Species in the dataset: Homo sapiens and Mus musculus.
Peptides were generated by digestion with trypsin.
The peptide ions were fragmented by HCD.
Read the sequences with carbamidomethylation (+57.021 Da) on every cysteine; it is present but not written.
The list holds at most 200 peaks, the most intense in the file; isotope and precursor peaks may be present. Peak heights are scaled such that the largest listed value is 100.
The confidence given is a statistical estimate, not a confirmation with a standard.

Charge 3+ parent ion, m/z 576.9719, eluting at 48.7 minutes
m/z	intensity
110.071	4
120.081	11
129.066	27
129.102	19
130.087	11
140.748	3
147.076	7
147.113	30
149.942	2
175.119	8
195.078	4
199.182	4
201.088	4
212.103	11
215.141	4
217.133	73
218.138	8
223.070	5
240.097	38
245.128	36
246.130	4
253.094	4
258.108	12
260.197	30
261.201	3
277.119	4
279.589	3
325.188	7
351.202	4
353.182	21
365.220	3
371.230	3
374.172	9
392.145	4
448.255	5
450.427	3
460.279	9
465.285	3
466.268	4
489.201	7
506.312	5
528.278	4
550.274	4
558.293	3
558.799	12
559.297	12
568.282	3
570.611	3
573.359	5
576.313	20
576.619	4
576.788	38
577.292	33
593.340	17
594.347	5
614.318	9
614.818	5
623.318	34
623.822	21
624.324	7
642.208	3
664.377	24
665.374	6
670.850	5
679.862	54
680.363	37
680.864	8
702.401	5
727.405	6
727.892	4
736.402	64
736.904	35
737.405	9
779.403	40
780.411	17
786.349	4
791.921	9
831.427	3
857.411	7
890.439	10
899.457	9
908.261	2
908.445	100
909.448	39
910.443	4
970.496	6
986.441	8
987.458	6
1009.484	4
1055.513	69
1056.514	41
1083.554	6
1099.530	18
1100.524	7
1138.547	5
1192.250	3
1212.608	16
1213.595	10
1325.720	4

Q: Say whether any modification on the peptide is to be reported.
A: None.

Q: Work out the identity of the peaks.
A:
129.102	y1-18
130.087	y1-17
147.113	y1
240.097	b2-18
258.108	b2
260.197	y2
261.201	y2 iso1
353.182	b3-18
371.230	y3-18
460.279	y4
466.268	b4-18
528.278	int LERE
558.799	y9^2
559.297	y9^2 iso1
573.359	y5
614.318	y10-18^2
614.818	y10-18^2 iso1
623.318	y10^2
623.822	y10^2 iso1
624.324	y10^2 iso2
679.862	y11^2
680.363	y11^2 iso1
680.864	y11^2 iso2
702.401	y6
727.405	y12-18^2
727.892	y12-17^2
736.402	y12^2
736.904	y12^2 iso1
737.405	y12^2 iso2
791.921	y13-17^2
1009.484	b8-18
1138.547	b9-18

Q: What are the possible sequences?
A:
#1 EQLLEREEEIAELK, probability 99%

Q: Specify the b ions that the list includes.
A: b2.

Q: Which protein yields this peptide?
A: Liprin-alpha-3 (PPFIA3, O75145, Homo sapiens), residues 94 to 107 (not unique: other genes encoding it, 3).

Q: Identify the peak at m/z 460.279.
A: The ion observed at m/z 460.279 is y4. It represents the last 4 residues (AELK), charge 1+.

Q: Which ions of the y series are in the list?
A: y1, y2, y4, y5, y6, y9, y10, y11 and y12.